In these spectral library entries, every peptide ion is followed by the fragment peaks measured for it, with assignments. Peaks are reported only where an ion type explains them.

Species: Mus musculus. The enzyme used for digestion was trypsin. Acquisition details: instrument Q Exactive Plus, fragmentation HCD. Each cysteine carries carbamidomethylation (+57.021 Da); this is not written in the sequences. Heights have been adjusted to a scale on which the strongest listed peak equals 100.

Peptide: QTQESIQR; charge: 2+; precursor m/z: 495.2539
(74.061, 29) [immonium T]
(84.045, 55) [immonium E-H2O]
(86.097, 86) [immonium L/I]
(101.071, 72) [a1]
(102.055, 34) [immonium E]
(158.092, 11) [y1-NH3]
(175.119, 66) [y1]
(202.119, 10) [a2]
(212.102, 35) [b2-H2O]
(213.086, 19) [b2-NH3]
(230.114, 15) [b2]
(286.151, 14) [y2-NH3]
(303.177, 40) [y2]
(371.694, 11) [y6-H2O 2+]
(416.259, 27) [y3]
(486.247, 100) [parent-H2O 2+]
(503.292, 67) [y4]
(614.322, 10) [y5-H2O]
(632.335, 47) [y5]
(743.364, 18) [y6-NH3]
(760.393, 46) [y6]
(861.437, 15) [y7]
ID confidence: very strong

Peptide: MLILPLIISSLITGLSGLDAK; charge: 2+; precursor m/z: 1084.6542
(183.149, 11) [internal LP-CO]
(199.180, 6) [internal LI-CO]
(211.144, 28) [internal LP]
(217.136, 36) [a2]
(218.152, 6) [y2]
(227.175, 9) [internal LI]
(245.131, 100) [b2]
(324.227, 33) [internal ILP]
(333.176, 7) [y3]
(340.259, 5) [internal LIL]
(358.215, 69) [b3]
(401.238, 3) [internal IISS]
(437.311, 16) [internal LILP]
(443.304, 5) [a4]
(471.299, 10) [b4]
(503.281, 10) [y5]
(524.345, 4) [internal PLIIS]
(568.352, 15) [b5]
(590.313, 18) [y6]
(611.376, 4) [internal PLIISS]
(653.441, 3) [a6]
(681.436, 18) [b6]
(703.396, 5) [y7]
(760.418, 24) [y8]
(794.520, 8) [b7]
(861.465, 30) [y9]
(974.549, 22) [y10]
(1087.634, 11) [y11]
(1174.666, 18) [y12]
(1243.692, 2) [y13-H2O]
(1261.698, 37) [y13]
(1374.782, 34) [y14]
(1487.865, 14) [y15]
(1600.951, 4) [y16]
(1680.003, 4) [y17-H2O]
(1698.003, 59) [y17]
(1811.080, 4) [y18]
ID confidence: very strong

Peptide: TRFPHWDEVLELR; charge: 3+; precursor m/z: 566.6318
(120.081, 85) [immonium F]
(158.092, 13) [y1-NH3]
(159.092, 100) [immonium W]
(175.119, 50) [y1]
(288.203, 38) [y2]
(320.171, 17) [b5 2+]
(405.223, 16) [b3]
(470.723, 25) [b7 2+]
(530.331, 21) [y4]
(535.244, 24) [b8 2+]
(611.343, 21) [a5]
(629.397, 16) [y5]
(639.335, 60) [b5]
(758.439, 31) [y6]
(873.468, 42) [y7]
(1059.546, 18) [y8]
ID confidence: very strong

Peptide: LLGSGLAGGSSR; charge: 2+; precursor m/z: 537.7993
(86.097, 100) [immonium L/I]
(112.087, 5) [immonium R-NH3]
(143.117, 20) [internal LG-CO]
(157.133, 5) [internal LA-CO]
(158.092, 12) [y1-NH3]
(171.112, 6) [internal LG]
(175.119, 38) [y1]
(185.128, 5) [internal LA]
(199.180, 28) [a2]
(227.175, 8) [b2]
(242.149, 4) [internal GLA]
(284.197, 4) [b3]
(463.224, 10) [y5]
(534.263, 15) [y6]
(704.367, 6) [y8]
(791.397, 5) [y9]
(848.419, 34) [y10]
(961.504, 4) [y11]
ID confidence: very strong

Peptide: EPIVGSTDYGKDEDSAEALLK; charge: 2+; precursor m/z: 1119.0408
(260.197, 31) [y2]
(322.180, 18) [b3-H2O]
(373.281, 19) [y3]
(421.244, 30) [b4-H2O]
(439.255, 20) [b4]
(444.320, 35) [y4]
(478.267, 33) [b5-H2O]
(731.432, 24) [y7]
(899.923, 29) [y17 2+]
(949.453, 42) [y18 2+]
(975.485, 19) [y9]
(1054.526, 19) [y20 2+]
(1090.516, 28) [y10]
(1110.038, 100) [parent-H2O 2+]
(1218.601, 19) [y11]
(1275.634, 44) [y12]
(1438.709, 37) [y13]
(1506.665, 18) [b14]
(1553.728, 24) [y14]
(1654.789, 18) [y15]
(1741.813, 22) [y16]
(1798.828, 65) [y17]
(1897.898, 23) [y18]
ID confidence: very strong

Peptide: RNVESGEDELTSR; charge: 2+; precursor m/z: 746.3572
(112.088, 7) [immonium R-NH3]
(157.109, 10) [y1-H2O]
(158.092, 9) [y1-NH3]
(175.119, 31) [y1]
(346.172, 6) [y3-NH3]
(476.284, 13) [y4]
(499.263, 12) [b4]
(605.326, 32) [y5]
(720.352, 7) [y6]
(737.357, 51) [parent-H2O 2+]
(737.846, 100) [parent-NH3 2+]
(772.358, 9) [b7]
(887.384, 34) [b8]
(993.448, 11) [y9]
(1016.426, 25) [b9]
(1129.508, 9) [b10]
(1230.556, 6) [b11]
(1335.605, 14) [y12]
ID confidence: very strong